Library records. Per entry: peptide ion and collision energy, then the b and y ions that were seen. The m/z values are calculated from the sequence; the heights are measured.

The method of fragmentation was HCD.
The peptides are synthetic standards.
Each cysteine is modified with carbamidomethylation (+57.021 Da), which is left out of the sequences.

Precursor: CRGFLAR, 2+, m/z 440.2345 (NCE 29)
(175.119, 999) "y1"
(246.156, 90) "y2"
(317.139, 120) "b2"
(359.240, 120) "y3"
(360.219, 30) "y6 2+"
(506.309, 90) "y4"
(521.229, 420) "b4"
(563.330, 749) "y5"
(634.313, 450) "b5"
(705.350, 549) "b6"

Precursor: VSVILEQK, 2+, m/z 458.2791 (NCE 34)
(147.113, 350) "y1"
(187.108, 629) "b2"
(259.153, 80) "y4 2+"
(275.171, 579) "y2"
(286.176, 50) "b3"
(404.214, 380) "y3"
(517.298, 999) "y4"
(630.382, 969) "y5"
(729.451, 589) "y6"
(816.483, 959) "y7"

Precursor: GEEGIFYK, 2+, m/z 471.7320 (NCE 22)
(147.113, 70) "y1"
(187.071, 579) "b2"
(310.176, 140) "y2"
(316.114, 70) "b3"
(373.135, 30) "b4"
(378.700, 30) "y6 2+"
(443.221, 10) "y7 2+"
(457.245, 210) "y3"
(486.219, 30) "b5"
(570.329, 50) "y4"
(627.350, 450) "y5"
(633.288, 10) "b6"
(756.393, 999) "y6"
(796.351, 20) "b7"

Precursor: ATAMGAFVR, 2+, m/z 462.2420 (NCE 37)
(173.092, 230) "b2"
(175.119, 599) "y1"
(244.129, 30) "b3"
(274.187, 50) "y2"
(421.256, 120) "y3"
(492.293, 120) "y4"
(549.314, 999) "y5"
(680.355, 609) "y6"
(751.392, 639) "y7"
(852.440, 40) "y8"